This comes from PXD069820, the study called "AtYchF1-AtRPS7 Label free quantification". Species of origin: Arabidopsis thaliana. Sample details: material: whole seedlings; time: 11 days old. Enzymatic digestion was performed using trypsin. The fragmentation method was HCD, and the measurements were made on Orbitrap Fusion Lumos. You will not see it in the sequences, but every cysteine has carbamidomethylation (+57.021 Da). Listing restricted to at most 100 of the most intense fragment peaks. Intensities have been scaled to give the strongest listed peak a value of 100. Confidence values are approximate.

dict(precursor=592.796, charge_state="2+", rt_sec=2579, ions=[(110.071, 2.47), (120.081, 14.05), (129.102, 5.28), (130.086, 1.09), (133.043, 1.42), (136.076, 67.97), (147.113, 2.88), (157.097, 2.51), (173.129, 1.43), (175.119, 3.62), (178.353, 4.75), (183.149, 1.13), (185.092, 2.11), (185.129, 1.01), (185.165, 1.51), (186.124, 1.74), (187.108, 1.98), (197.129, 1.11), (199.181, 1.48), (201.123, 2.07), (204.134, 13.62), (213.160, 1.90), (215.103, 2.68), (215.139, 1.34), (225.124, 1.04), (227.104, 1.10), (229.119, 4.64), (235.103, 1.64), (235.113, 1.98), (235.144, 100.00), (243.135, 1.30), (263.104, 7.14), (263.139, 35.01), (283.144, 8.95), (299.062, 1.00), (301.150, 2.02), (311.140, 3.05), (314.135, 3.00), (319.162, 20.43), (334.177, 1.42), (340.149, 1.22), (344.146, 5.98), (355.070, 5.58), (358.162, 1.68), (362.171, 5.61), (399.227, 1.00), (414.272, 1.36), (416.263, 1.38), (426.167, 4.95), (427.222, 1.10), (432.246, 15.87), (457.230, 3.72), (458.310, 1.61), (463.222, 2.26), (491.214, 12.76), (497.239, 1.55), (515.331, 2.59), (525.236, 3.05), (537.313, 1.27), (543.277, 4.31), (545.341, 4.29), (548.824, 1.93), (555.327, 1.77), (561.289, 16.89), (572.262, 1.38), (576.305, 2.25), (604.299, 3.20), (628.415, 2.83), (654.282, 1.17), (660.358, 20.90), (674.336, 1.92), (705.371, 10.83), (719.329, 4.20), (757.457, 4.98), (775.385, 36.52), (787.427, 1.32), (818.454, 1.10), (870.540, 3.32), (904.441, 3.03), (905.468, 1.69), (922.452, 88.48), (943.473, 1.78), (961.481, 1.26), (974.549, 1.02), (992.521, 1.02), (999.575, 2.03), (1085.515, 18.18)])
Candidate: VYFDVEIDGK
Confidence in the match: 99%
Theoretical neutral mass: 1183.5761 Da
Matched intensity: 83%
Precursor neutral mass: 1183.577 Da
Order not fixed by the main ion series: none
Fragment ions: 147.113: y1 +K | 204.134: y2 +G | 319.162: y3 +D | 432.246: y4 +I | 561.289: y5 +E | 660.358: y6 +V | 775.385: y7 +D | 922.452: y8 +F | 1085.515: y9 +Y | 263.139: b2 +VY | 525.236: b4 +FD | 129.102: y1-H2O | 130.086: y1-NH3 | 186.124: y2-H2O | 187.108: y2-NH3 | 301.150: y3-H2O | 543.277: y5-H2O | 904.441: y8-H2O | 235.144: a2 | 497.239: a4 | 201.123: internal-VE-CO | 215.103: internal-DV | 215.139: internal-EI-CO | 225.124: internal-EI-H2O | 229.119: internal-VE | 243.135: internal-EI | 263.104: internal-FD | 283.144: internal-YF-CO | 311.140: internal-YF | 340.149: internal-EID-H2O | 344.146: internal-DVE | 358.162: internal-EID | 362.171: internal-FDV | 426.167: internal-YFD | 457.230: internal-DVEI | 491.214: internal-FDVE | 120.081: Imm-F | 136.076: Imm-Y
Further peaks fit a co-eluting peptide: SKVETELSSICSGILR, charge 3, m/z 593.65; its peaks: 175.119: y1 | 458.310: y4 | 545.341: y5 | 674.336: b6 | 705.371: y6 | 787.427: b7 | 818.454: y7 | 961.481: b9 | 992.521: y9